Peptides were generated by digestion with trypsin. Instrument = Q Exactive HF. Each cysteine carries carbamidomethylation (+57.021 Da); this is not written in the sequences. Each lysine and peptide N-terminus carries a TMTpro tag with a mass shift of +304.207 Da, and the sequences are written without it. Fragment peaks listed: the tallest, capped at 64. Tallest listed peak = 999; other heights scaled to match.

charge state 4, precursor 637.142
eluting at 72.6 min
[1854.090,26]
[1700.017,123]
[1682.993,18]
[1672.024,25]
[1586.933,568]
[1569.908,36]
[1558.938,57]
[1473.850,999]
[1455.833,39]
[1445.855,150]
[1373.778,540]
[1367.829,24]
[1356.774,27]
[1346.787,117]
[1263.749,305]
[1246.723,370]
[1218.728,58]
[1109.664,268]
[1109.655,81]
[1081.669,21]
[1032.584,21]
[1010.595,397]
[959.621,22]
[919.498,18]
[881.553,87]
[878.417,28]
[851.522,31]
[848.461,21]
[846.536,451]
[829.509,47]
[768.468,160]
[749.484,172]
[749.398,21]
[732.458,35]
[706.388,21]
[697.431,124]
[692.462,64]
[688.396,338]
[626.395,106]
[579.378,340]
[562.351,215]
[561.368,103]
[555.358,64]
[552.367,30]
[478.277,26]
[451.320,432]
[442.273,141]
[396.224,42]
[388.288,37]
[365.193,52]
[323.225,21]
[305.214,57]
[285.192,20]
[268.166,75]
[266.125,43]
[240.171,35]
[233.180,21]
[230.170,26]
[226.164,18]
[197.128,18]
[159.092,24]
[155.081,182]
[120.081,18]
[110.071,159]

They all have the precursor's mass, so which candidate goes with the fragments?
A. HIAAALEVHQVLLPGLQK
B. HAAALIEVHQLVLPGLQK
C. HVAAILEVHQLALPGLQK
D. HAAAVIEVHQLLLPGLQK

A fits best.

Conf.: 99%
Fragment ions: Imm-H = 110.071, int PG = 155.081, y1++ = 226.164, int HQ = 266.125, int LPG = 268.166, whole tag = 305.214, int VHQ = 365.193, int PGLQ = 396.224, b1 = 442.273, y1 = 451.320, int HQVL = 478.277, b2 = 555.358, y2-H2O = 561.368, y2-NH3 = 562.351, y2 = 579.378, b3 = 626.395, y3 = 692.462, b4 = 697.431, y4-NH3 = 732.458, y4 = 749.484, b5 = 768.468, y5-NH3 = 829.509, y5 = 846.536, b6 = 881.553, y6 = 959.621, b7 = 1010.595, a8 = 1081.669, b8 = 1109.664, a9 = 1218.728, b9 = 1246.723, b10-H2O = 1356.774, a11 = 1445.855, b11-H2O = 1455.833, b11 = 1473.850, a12 = 1558.938, b12-NH3 = 1569.908, b12 = 1586.933, a13 = 1672.024, b13-NH3 = 1682.993, b13 = 1700.017, b15 = 1854.090